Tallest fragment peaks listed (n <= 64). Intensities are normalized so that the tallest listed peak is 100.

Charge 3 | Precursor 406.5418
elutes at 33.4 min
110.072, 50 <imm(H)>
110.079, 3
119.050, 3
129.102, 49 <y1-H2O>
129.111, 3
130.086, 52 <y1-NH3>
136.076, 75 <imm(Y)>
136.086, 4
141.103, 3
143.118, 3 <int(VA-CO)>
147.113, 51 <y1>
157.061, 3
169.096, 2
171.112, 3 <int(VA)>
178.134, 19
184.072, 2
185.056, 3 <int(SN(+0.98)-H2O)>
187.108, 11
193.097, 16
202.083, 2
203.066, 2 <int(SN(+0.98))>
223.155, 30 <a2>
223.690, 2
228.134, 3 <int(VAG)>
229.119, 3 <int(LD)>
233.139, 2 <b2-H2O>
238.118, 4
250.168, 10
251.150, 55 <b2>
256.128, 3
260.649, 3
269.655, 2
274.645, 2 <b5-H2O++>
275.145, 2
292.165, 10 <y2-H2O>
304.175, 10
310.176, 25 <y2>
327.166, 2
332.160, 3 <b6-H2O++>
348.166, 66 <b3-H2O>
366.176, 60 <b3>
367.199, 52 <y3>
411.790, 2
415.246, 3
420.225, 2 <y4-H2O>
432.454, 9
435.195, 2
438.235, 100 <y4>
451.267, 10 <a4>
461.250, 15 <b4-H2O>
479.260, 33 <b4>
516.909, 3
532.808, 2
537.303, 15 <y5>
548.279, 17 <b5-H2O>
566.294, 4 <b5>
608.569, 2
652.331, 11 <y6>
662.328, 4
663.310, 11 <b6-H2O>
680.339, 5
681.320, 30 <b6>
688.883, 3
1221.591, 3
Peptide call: HLDLSN(+0.98)VAGYK
How sure: high, 99%
Modifications: deamidation on N6 | Formula: C54H84N14O18 | Calculated mass: 1216.6088 Da | Precursor mass error: -4.3 ppm | Explained intensity: 85% | Protein match: Protein kinase C and casein kinase substrate in neurons protein 2 (PACSIN2, Q9UNF0) | Location: 254-264 | Protein's organism: Homo sapiens | Neutral mass: 1216.604 Da | Residues whose order the peaks leave open: H1-L2

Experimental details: The sample originates from Homo sapiens. Digestion protease: trypsin. Precursors were fragmented using HCD.